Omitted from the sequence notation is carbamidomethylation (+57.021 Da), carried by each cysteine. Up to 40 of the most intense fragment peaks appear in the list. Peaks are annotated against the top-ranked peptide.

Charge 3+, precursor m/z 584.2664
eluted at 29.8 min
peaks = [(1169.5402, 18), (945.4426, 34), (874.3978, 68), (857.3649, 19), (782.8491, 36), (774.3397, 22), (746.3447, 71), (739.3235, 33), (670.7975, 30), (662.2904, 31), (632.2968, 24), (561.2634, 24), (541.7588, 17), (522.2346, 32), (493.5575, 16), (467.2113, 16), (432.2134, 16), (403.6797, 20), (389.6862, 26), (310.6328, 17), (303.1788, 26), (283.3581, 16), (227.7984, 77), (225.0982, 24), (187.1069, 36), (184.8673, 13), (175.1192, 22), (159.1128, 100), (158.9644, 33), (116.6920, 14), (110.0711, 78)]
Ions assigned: {"y1+": 175.12, "y2+": 303.18, "y3+": 432.21, "y4+": 561.26, "y5+": 632.30, "y6+": 746.34, "y7+": 874.40, "y8+": 945.44, "y9++": 541.76, "y12++": 670.80, "y13++": 739.32, "y14++": 782.85, "y14+++": 522.23, "b2+": 187.11, "b8++": 403.68, "y7-NH3+": 857.36, "y12-NH3++": 662.29, "y14-NH3++": 774.34, "a2+": 159.11, "internal SH": 225.10, "imm(H)": 110.07}
Proposed peptide: SVSHGSNHAQNAEEQR
Reliability: 0.99
Molecular formula: C68H107N27O28
Bonds covered: 12 of 15
Protein's organism: Mus musculus
Measured neutral mass: 1749.777 Da

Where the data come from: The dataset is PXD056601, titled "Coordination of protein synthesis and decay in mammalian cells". Sample origin: Mus musculus. Proteins were cut into peptides with trypsin. For these measurements the instrument was Orbitrap Exploris 480 and fragmentation was done by HCD.